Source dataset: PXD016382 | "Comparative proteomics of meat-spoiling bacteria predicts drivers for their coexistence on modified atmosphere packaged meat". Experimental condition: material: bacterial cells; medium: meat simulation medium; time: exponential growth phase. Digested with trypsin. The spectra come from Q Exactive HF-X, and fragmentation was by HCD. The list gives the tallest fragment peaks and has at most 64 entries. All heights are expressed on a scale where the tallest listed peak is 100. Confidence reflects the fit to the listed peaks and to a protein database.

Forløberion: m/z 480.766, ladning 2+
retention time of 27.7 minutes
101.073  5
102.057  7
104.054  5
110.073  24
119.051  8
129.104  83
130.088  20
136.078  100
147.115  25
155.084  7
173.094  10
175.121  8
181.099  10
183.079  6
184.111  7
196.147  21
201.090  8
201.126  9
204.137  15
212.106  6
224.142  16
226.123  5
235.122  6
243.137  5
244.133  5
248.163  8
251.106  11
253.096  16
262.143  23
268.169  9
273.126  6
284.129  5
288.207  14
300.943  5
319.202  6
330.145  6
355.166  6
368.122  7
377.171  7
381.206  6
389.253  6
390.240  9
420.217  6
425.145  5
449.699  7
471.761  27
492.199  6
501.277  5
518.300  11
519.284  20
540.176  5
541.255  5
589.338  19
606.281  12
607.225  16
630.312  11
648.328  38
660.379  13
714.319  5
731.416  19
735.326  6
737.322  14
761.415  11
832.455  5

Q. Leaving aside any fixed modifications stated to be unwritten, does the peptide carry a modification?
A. None.

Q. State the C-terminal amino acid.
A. It is arginine (R).

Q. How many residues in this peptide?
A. 9 amino acid residues.

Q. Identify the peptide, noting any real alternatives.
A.
1) QTAAAETLR	99%

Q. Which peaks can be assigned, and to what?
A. 101.073 (a1); 102.057 (imm E); 175.121 (y1); 212.106 (b2-H2O); 284.129 (b3-NH3); 288.207 (y2); 355.166 (b4-NH3); 389.253 (y3); 471.761 (parent-H2O(2+)); 501.277 (y4-NH3); 518.300 (y4); 589.338 (y5); 660.379 (y6); 731.416 (y7); 832.455 (y8)
Likely co-fragmented peptide: EAIEEAATK (2+), giving 147.115 (y1); 201.090 (b2); 248.163 (y2); 319.202 (y3); 390.240 (y4); 519.284 (y5); 648.328 (y6); 761.415 (y7)